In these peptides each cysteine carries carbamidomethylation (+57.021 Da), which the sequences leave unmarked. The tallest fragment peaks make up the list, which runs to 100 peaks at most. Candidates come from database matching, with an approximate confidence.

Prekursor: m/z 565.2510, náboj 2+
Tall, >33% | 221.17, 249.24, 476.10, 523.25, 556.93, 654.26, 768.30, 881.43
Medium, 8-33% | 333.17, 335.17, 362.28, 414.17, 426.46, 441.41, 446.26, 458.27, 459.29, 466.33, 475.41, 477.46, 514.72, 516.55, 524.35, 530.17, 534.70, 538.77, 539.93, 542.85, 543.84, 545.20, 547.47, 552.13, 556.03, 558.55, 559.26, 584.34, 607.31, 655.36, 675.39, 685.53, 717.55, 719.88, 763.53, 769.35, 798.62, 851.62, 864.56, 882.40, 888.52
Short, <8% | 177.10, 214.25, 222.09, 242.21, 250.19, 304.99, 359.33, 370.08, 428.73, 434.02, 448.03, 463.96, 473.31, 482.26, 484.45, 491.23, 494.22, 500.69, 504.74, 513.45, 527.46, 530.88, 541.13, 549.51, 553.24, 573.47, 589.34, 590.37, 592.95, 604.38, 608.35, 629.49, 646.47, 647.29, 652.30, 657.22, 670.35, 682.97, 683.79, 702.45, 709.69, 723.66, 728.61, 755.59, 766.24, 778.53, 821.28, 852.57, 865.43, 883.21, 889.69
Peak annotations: 335.17 is y2, 466.33 is y3, 523.25 is y4, 654.26 is y5, 768.30 is y6, 881.43 is y7, 441.41 is y7^2+, 514.72 is y8^2+, 249.24 is b2, 362.28 is b3, 607.31 is b5, 458.27 is b4-18, 589.34 is b5-18, 590.37 is b5-17, 647.29 is b6-17, 221.17 is a2, 524.35 is y4 M+1, 608.35 is b5 M+1, 769.35 is y6 M+1, 882.40 is y7 M+1
Rank 1: TFLNMGMCR, probability 99%
Mods: only the fixed ones | Calculated mass: 1128.4878 Da | Share of listed intensity explained: 42% | Bonds covered: 7 of 8 | Precursor neutral mass: 1128.487 Da | Residues the ladder does not order: C8-R9

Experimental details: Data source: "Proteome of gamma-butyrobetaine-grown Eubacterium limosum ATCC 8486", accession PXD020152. The biological material was derived from Eubacterium limosum. Proteolysis was carried out with trypsin. Instrument for these spectra: Orbitrap Fusion. Fragment tolerance: 0.5 m/z.